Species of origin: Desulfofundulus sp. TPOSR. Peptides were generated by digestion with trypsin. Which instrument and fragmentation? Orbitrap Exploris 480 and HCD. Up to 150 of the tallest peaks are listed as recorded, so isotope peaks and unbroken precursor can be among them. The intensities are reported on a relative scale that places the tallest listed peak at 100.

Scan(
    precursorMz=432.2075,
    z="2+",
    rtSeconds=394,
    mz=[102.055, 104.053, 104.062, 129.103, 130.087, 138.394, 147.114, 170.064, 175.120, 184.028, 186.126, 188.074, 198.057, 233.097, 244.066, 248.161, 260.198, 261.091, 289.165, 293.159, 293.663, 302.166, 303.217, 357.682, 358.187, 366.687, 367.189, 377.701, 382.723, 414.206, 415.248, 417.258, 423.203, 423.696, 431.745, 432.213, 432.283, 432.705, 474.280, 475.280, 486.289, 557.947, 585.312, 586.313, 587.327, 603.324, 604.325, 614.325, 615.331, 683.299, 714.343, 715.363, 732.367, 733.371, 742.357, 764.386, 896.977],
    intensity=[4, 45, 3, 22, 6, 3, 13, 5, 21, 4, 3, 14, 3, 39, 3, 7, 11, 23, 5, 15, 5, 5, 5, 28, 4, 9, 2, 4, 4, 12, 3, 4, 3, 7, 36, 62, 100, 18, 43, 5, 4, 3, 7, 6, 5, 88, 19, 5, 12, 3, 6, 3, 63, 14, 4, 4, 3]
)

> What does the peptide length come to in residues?
Residues: 7.

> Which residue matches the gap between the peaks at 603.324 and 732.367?
Taking the difference yields 129.043, in agreement with glutamate (E), residue mass 129.043.

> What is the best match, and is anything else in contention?
MEEGKNR (confidence 99%)

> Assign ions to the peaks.
imm. E 102.055
imm. M 104.053
y1 175.120
int GK 186.126
a2 233.097
b2 261.091
y2 289.165
y5-H2O^2+ 293.159
y5-H2O^2+ 13C 293.663
y5^2+ 302.166
y6-H2O^2+ 357.682
y6-H2O^2+ 13C 358.187
y6^2+ 366.687
y6^2+ 13C 367.189
y3 417.258
precursor-H2O^2+ 423.203
precursor-NH3^2+ 423.696
y4 474.280
y4 13C 475.280
y5-H2O 585.312
y5-H2O 13C 586.313
y5 603.324
y5 13C 604.325
y6 732.367
y6 13C 733.371

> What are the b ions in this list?
b2.

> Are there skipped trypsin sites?
Missed after K5; count 1.

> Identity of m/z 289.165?
Peak at m/z 289.165, assigned y2: the last 2 residues (NR), charge 1+.

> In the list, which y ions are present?
y1, y2, y3, y4, y5 and y6.